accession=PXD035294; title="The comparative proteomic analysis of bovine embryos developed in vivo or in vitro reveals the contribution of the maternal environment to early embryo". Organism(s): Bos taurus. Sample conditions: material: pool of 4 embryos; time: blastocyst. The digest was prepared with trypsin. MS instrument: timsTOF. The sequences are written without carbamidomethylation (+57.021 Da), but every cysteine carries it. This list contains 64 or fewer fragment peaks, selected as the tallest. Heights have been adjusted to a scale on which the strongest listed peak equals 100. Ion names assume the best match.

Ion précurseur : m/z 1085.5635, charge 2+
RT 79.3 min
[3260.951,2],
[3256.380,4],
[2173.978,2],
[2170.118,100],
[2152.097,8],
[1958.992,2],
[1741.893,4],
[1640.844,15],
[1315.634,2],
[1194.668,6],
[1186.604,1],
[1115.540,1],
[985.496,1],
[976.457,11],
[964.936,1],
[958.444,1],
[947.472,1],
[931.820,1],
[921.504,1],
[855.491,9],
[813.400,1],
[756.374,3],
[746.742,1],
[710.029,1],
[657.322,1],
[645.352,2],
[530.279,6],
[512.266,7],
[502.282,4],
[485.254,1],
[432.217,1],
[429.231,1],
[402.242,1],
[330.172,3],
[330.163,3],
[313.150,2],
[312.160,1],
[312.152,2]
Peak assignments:
m/z 645.352: y6
m/z 855.491: y8 +PL
m/z 1194.668: y11 +PLE
m/z 1640.844: y15
m/z 1741.893: y16 +T
m/z 985.496: y18++ +EV
m/z 330.163: b3 +LSE
m/z 429.231: b4 +V
m/z 530.279: b5 +T
m/z 756.374: b7 +PE
m/z 813.400: b8 +G
m/z 976.457: b9 +Y
m/z 1186.604: b11 +PL
m/z 1315.634: b12 +E
m/z 312.152: b3-H2O
m/z 512.266: b5-H2O
m/z 958.444: b9-H2O
m/z 502.282: a5
m/z 2170.118: parent
m/z 657.322: internal PEGYPL
Possible identities:
  LSEVTPEGYPLEPLGALEQK (0.99)
Modifications: none | Precursor mass error: -3.7 ppm | Explained intensity: 84% | Cleavages seen: 10 of 19 | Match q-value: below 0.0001 | Protein match: Family with sequence similarity 234 member B (FAM234B, F1N5E1) | Position in protein: 75-94 | Neutral mass: 2169.112 Da